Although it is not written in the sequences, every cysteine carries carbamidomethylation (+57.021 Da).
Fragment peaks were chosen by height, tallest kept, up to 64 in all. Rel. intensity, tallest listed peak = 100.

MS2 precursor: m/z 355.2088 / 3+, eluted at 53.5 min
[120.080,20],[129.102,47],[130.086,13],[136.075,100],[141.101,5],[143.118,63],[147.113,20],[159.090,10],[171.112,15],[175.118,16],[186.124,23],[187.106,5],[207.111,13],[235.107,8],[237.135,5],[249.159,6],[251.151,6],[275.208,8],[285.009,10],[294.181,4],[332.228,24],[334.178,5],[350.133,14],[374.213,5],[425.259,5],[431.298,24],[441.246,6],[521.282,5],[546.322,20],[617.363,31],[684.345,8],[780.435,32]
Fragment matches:
| m/z | ion |
|---|---|
| 136.08 | immonium Y |
| 143.12 | a2 |
| 129.10 | y1-H2O |
| 780.44 | y7 |
| 617.36 | y6 |
| 332.23 | y3 |
| 431.30 | y4 |
| 186.12 | internal GK |
| 147.11 | y1 |
| 546.32 | y5 |
| 171.11 | b2 |
| 350.13 | internal YAD |
| 207.11 | internal YA-CO |
| 130.09 | y1-NH3 |
| 235.11 | internal YA |
| 275.21 | y2 |
| 334.18 | internal GIY |
ID: LGIYADVGKK
P(correct): 99%
Molecular formula: C49H82N12O14
Calculated monoisotopic mass: 1062.6073 Da
Precursor error: -2.6 ppm
Intensity explained: 80%
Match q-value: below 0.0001
Taxon: Rattus norvegicus
Residues whose order the peaks leave open: L1-G2

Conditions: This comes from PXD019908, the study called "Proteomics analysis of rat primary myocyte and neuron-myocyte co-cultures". The origin of the sample is Rattus norvegicus. Peptides were generated by digestion with trypsin. MS/MS acquired on Q Exactive.